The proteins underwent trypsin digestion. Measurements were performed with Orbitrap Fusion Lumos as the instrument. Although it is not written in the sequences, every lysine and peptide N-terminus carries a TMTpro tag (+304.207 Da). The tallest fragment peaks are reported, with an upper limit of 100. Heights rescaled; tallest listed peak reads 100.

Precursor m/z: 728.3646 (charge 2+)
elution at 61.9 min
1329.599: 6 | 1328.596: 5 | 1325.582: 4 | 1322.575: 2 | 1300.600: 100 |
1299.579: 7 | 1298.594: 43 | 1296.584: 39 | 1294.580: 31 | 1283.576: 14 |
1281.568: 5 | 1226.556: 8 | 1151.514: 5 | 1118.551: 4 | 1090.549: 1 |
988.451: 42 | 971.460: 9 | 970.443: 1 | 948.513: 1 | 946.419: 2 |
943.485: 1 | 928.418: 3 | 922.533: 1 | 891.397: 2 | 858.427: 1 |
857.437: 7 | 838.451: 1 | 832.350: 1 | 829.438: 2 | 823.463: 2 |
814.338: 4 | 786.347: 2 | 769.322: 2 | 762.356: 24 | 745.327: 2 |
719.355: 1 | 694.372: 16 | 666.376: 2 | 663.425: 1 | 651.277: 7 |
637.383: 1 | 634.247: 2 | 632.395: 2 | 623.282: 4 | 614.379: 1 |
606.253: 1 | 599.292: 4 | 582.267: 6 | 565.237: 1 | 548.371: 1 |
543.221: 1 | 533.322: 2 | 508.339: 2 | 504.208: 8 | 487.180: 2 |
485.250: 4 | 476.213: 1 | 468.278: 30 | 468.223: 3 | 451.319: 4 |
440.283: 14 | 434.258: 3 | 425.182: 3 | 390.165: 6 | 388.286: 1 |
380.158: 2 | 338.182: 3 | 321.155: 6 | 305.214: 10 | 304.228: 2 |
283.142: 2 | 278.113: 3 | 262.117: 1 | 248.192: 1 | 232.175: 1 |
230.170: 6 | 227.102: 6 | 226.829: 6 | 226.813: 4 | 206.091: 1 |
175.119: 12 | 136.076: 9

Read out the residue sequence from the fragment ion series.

From precursor m/z 728.3646 and charge 2+, the neutral mass comes to 1454.715 Da.

y series read C-terminus first; origin at water plus a proton (19.018):
y1 175.119: +156.101 = R
y2 338.182: +163.063 = Y
y3 485.250: +147.068 = F
y4 599.292: +114.042 = N
y5 762.356: +163.064 = Y
y6 891.397: +129.041 = E
y7 988.451: +97.054 = P
Delta mass, final y ion to intact peptide (MH+): 467.27 = Y with the terminal +304.21

b series, read from the N-terminus, starting from a proton (1.007):
b1 468.278: +467.271 = Y with the terminal +304.21
b3 694.372: +226.094 = a gap that may be E + P (this step gives no order)
b4 857.437: +163.065 = Y
b6 1118.551: +261.114 = a gap that may be F + N (this step gives no order)
Delta mass, final b ion to full peptide (MH+ minus water): 319.16 = a gap that may be R + Y (this step gives no order)

This spectrum was matched to YPEYNFYR, which has a computed mass of 1454.716 Da.

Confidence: 0.99
Peak assignments: Imm-Y = 136.076; y1 = 175.119; tag ion = 305.214; y2-NH3 = 321.155; y2 = 338.182; internal PEY = 390.165; internal YNF = 425.182; a1 = 440.283; y3-NH3 = 468.223; b1 = 468.278; y3 = 485.250; internal PEYN = 504.208; y4-NH3 = 582.267; y4 = 599.292; internal PEYNF = 651.277; a3 = 666.376; b3 = 694.372; precursor-H2O(2+) = 719.355; y5-NH3 = 745.327; y5 = 762.356; internal PEYNFY = 814.338; a4 = 829.438; b4 = 857.437; y6 = 891.397; y7-H2O = 970.443; y7 = 988.451; a6 = 1090.549; b6 = 1118.551